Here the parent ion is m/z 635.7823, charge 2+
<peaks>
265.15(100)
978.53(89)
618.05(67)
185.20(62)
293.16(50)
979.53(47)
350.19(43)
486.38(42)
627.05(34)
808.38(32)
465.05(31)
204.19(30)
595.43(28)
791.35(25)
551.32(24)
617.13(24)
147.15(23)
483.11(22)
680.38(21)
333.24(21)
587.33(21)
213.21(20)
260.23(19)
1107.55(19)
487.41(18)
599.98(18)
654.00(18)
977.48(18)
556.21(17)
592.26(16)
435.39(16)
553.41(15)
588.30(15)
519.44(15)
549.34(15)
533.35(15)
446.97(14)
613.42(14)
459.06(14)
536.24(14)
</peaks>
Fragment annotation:
y1 +K	147.15
y2 +G	204.19
y3 +E	333.24
y4 +W(diox)	551.32
y5 +E	680.38
y6 +Q	808.38
y8 +GL	978.53
y9 +E	1107.55
b2 +YE	293.16
b3 +G	350.19
y4-H2O	533.35
y6-NH3	791.35
a2	265.15
p-H2O++	627.05
y8 13C	979.53
Likeliest peptide: YEGLQEW(diox)EGK
Match probability: 90%
Modified residues: dioxidation on W7
Formula: C56H79N13O21
Calculated mass: 1269.5513 Da
Mass error: -1.0 ppm
Explained intensity: 50%
Precursor neutral mass: 1269.550 Da

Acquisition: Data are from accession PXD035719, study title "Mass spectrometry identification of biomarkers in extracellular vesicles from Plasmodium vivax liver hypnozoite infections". The sample: material: plasma extracellular vesicles. Protease used: trypsin. Instrument: Orbitrap Fusion Lumos (fragmentation by HCD). Fragments were measured at unit resolution, so match them within 0.5 m/z.